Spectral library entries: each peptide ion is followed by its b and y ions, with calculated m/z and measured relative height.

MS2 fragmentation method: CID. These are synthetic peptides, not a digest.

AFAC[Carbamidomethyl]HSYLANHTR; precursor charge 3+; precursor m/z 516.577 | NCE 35
175.119	1	y1
207.116	2	y3++
219.113	10	b2
264.138	2	y4++
276.167	5	y2
290.150	6	b3
299.656	4	y5++
337.639	1	b6++
356.198	3	y6++
413.226	7	y3
419.171	2	b7++
437.730	6	y7++
450.181	1	b4
475.713	4	b8++
481.246	10	y8++
511.232	18	b9++
527.268	10	y4
549.776	16	y9++
568.253	2	b10++
598.306	13	y5
629.791	42	y10++
636.783	5	b11++
665.309	100	y11++
674.271	2	b6
687.306	4	b12++
711.390	4	y6
738.844	7	y12++
837.335	4	b7
874.453	2	y7
950.419	3	b8
961.485	2	y8
1021.456	2	b9
1098.544	1	y9
1135.499	1	b10

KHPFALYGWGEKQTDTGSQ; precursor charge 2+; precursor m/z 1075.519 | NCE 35
363.214	1	b3
392.178	5	y4
497.228	3	y9++
507.205	2	y5
510.282	3	b4
579.298	1	b10++
581.319	6	b5
608.252	5	y6
647.289	1	y12++
694.404	13	b6
707.867	1	b12++
736.311	5	y7
771.896	2	b13++
785.363	1	y14++
820.881	1	y15++
822.420	5	b14++
857.467	24	b7
864.406	20	y8
879.934	40	b15++
914.488	9	b8
930.457	24	b16++
942.942	21	y17++
958.968	19	b17++
993.448	44	y9
1002.484	100	b18++
1011.471	70	y18++
1050.470	25	y10
1100.568	24	b9
1157.589	5	b10
1236.549	10	y11
1286.632	18	b11
1293.571	38	y12
1414.727	13	b12
1456.634	22	y13
1542.785	8	b13
1569.718	12	y14
1640.755	11	y15
1643.833	5	b14
1758.860	15	b15
1787.823	10	y16
1859.907	1	b16
1884.876	57	y17
1916.929	1	b17

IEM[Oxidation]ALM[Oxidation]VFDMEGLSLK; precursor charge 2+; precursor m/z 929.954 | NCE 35
260.197	2	y2
347.229	54	y3
390.169	5	b3
446.726	15	y8++
460.313	20	y4
461.206	25	b4
517.334	65	y5
520.260	6	y9++
574.291	32	b5
643.312	36	y11++
646.377	50	y6
721.326	27	b6
735.373	12	y13++
777.417	38	y7
808.890	98	y14++
820.394	54	b7
873.412	79	y15++
892.444	100	y8
967.463	45	b8
1039.513	69	y9
1082.490	23	b9
1138.581	74	y10
1213.530	21	b10
1285.617	85	y11
1342.573	34	b11
1398.701	23	y12
1399.594	22	b12
1469.738	23	y13
1512.678	56	b13
1599.710	20	b14
1616.773	22	y14
1712.794	24	b15

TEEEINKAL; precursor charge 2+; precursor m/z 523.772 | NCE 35
203.139	27	y2
223.142	1	y4++
231.098	30	b2
279.684	1	y5++
331.234	8	y3
344.205	1	y6++
360.140	8	b3
408.727	3	y7++
422.706	11	b7++
445.277	28	y4
458.225	100	b8++
473.248	2	y8++
489.183	14	b4
558.361	17	y5
602.267	14	b5
687.404	18	y6
716.310	8	b6
816.446	67	y7
844.405	34	b7
915.442	66	b8
945.489	1	y8

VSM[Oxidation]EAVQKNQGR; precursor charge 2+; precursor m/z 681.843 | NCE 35
232.140	8	y2
360.199	25	y3
415.236	10	y7++
445.226	6	b8++
450.754	31	y8++
463.186	11	b4
474.242	70	y4
534.223	44	b5
566.277	12	b10++
588.793	61	y10++
594.788	6	b11++
602.337	79	y5
632.309	94	y11++
633.291	100	b6
730.395	68	y6
761.350	45	b7
829.464	44	y7
900.501	58	y8
1029.544	20	y9
1131.546	17	b10
1188.568	79	b11